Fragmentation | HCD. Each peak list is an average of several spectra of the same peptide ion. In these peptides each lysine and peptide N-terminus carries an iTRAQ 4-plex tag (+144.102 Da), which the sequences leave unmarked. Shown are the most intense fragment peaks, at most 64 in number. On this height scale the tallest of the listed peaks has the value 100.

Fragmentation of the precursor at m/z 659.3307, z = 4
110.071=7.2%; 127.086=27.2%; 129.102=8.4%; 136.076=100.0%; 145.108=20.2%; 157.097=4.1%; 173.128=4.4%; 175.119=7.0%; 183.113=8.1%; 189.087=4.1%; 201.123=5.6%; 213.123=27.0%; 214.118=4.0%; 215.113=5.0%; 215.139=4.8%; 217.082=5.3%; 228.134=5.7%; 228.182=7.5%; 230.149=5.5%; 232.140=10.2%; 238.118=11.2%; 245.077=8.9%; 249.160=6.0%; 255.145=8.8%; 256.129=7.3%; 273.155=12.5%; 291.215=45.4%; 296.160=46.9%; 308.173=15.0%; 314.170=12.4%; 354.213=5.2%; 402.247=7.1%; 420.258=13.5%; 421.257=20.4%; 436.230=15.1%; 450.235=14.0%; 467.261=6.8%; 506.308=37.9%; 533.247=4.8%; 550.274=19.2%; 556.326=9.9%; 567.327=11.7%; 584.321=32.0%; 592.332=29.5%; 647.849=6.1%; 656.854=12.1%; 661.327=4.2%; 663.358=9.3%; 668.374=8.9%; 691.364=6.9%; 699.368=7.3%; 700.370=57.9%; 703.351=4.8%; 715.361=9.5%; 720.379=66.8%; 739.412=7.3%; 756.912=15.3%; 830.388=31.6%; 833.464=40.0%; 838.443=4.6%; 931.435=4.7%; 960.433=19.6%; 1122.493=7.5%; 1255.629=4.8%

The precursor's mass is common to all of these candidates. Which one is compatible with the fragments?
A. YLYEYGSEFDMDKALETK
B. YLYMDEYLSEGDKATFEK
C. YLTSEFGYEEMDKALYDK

B fits best. For the b and y ions, the match counts are 4 for A, 17 for B and 3 for C.

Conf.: very high, 99%
Ions assigned: imm(Y) 136.076 | whole tag 145.108 | internal LS-CO 173.128 | internal LS-H2O 183.113 | internal SE-CO 189.087 | internal LS 201.123 | internal SE 217.082 | internal DE 245.077 | y1 291.215 | b1 308.173 | y2-H2O 402.247 | y2 420.258 | b2 421.257 | y6^2+ 506.308 | a3 556.326 | y3 567.327 | b3 584.321 | y8^2+ 592.332 | y9-H2O^2+ 647.849 | y9^2+ 656.854 | y4 668.374 | y10-H2O^2+ 691.364 | y10^2+ 700.370 | b4 715.361 | y5 739.412 | y11^2+ 756.912 | b5 830.388 | y12^2+ 838.443 | b7 1122.493